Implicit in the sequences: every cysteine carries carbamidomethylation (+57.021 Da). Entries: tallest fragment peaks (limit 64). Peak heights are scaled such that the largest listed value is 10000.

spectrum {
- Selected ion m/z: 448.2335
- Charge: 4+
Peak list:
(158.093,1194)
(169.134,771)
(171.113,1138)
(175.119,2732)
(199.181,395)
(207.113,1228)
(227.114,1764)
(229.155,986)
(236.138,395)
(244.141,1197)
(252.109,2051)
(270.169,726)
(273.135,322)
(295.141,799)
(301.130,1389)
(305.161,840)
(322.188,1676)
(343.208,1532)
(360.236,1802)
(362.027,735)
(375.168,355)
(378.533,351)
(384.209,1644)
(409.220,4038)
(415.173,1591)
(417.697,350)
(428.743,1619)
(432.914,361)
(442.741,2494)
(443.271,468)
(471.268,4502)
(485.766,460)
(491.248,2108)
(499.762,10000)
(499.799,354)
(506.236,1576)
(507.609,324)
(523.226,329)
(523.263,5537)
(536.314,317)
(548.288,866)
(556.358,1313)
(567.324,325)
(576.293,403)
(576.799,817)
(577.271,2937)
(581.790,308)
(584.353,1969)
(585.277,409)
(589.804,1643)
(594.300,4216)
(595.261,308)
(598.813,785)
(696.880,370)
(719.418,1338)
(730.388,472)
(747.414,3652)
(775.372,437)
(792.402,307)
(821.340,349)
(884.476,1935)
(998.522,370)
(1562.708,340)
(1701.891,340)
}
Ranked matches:
- SRVQIYHNPTANSFR [0.99]
PTMs: none
Calculated mass: 1788.9020 Da
Backbone bonds with an ion: 13 of 14
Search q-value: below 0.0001
From protein: Vasodilator-stimulated phosphoprotein (Vasp, P70460)
Organism: Mus musculus
Precursor neutral mass: 1788.905 Da
Residues whose order the peaks leave open: S1-R2
Annotation:
| m/z | ion |
|---|---|
| 158.093 | y1-NH3 |
| 175.119 | y1 |
| 227.114 | b2-NH3 |
| 236.138 | b4 2+ |
| 244.141 | b2 |
| 252.109 | int(HN) |
| 273.135 | int(YH-CO) |
| 301.130 | int(YH) |
| 305.161 | y2-NH3 |
| 322.188 | y2 |
| 343.208 | b3 |
| 409.220 | y3 |
| 415.173 | int(YHN) |
| 442.741 | b7 2+ |
| 443.271 | a4 |
| 471.268 | b4 |
| 491.248 | b8-NH3 2+ |
| 499.762 | b8 2+ |
| 506.236 | y4-NH3 |
| 523.263 | y4 |
| 548.288 | b9 2+ |
| 556.358 | a5 |
| 567.324 | b5-NH3 |
| 576.293 | y5-H2O |
| 577.271 | y5-NH3 |
| 584.353 | b5 |
| 589.804 | b10-H2O 2+ |
| 594.300 | y5 |
| 598.813 | b10 2+ |
| 719.418 | a6 |
| 730.388 | b6-NH3 |
| 747.414 | b6 |
| 775.372 | y7-NH3 |
| 792.402 | y7 |
| 884.476 | b7 |
| 998.522 | b8 |

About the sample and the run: Protease treatment was omitted before the peptides were measured. The instrument in this experiment was Q Exactive.